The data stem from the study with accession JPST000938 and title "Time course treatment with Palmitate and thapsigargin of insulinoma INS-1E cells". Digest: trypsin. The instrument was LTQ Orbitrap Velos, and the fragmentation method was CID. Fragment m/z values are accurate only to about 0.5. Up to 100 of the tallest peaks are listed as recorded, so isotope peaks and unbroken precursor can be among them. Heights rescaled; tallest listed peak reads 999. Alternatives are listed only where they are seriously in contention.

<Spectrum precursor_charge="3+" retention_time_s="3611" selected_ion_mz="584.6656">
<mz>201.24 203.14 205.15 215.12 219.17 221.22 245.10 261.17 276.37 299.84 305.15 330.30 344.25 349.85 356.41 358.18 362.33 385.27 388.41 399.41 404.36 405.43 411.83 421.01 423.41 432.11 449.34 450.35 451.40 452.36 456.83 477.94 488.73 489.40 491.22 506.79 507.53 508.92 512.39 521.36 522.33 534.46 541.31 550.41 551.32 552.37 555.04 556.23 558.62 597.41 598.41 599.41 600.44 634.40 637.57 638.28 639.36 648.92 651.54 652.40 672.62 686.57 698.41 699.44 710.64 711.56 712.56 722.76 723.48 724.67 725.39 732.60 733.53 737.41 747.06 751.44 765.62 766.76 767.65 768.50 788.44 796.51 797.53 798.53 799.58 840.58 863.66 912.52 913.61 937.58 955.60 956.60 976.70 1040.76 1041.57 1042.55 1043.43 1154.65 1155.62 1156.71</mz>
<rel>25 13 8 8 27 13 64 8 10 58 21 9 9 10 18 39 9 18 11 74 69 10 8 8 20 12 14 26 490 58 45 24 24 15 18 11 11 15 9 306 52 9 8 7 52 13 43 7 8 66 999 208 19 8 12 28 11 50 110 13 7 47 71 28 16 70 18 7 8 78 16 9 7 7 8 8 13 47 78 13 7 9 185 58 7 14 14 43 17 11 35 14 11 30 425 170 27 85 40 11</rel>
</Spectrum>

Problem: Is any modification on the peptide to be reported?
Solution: Yes, this peptide carries an iTRAQ 8-plex tag on the N-terminus, oxidation on M2 and an iTRAQ 8-plex tag on K9.

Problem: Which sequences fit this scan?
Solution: (+304.21)-VM(+15.99)FVDEIFK(+304.21), probability 0.99

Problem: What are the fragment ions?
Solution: {"598.41": "y2", "451.40": "y1", "1041.57": "b6", "521.36": "b6 2+", "599.41": "y2 isotope", "797.53": "b4", "1042.55": "b6 isotope", "651.54": "b8 2+", "1154.65": "b7", "399.41": "b4 2+", "698.41": "b3", "711.56": "y3", "404.36": "b1", "798.53": "b4 isotope", "452.36": "y1 isotope", "299.84": "y2 2+", "551.32": "b2", "456.83": "b5 2+", "912.52": "b5", "1155.62": "b7 isotope", "955.60": "y5", "699.44": "b3 isotope", "712.56": "y3 isotope", "913.61": "b5 isotope", "956.60": "y5 isotope", "552.37": "b2 isotope", "405.43": "b1 isotope"}

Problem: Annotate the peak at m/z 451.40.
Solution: The peak at m/z 451.40 is y1: the last residue (K), charge 1+.